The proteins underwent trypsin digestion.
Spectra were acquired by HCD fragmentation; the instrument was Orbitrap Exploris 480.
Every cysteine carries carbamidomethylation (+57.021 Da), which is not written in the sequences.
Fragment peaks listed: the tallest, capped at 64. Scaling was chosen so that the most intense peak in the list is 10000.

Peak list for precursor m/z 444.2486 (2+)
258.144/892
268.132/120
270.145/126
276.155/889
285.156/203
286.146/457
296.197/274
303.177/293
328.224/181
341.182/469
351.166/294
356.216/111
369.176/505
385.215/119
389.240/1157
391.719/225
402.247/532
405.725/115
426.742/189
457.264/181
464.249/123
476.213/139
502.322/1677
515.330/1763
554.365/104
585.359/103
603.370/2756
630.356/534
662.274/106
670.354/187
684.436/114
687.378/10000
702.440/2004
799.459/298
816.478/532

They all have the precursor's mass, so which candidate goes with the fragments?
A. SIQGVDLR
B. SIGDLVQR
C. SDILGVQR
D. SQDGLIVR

The peptide is SIGDLVQR (B). Totals of matched b and y ions: 1 for A, 6 for B, 2 for C and 0 for D.

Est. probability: 90%
Matched peaks:
  687.378 y6
  515.330 y4
  258.144 b3
  630.356 y5
  402.247 y3
  303.177 y2
  670.354 y6-NH3
  385.215 y3-NH3
Probable co-eluting peptide: ANVTLLEK/2 at m/z 444.26, with y2 276.155, b3 285.156, y3 389.240, y4 502.322, y5 603.370, y6 702.440, y7 816.478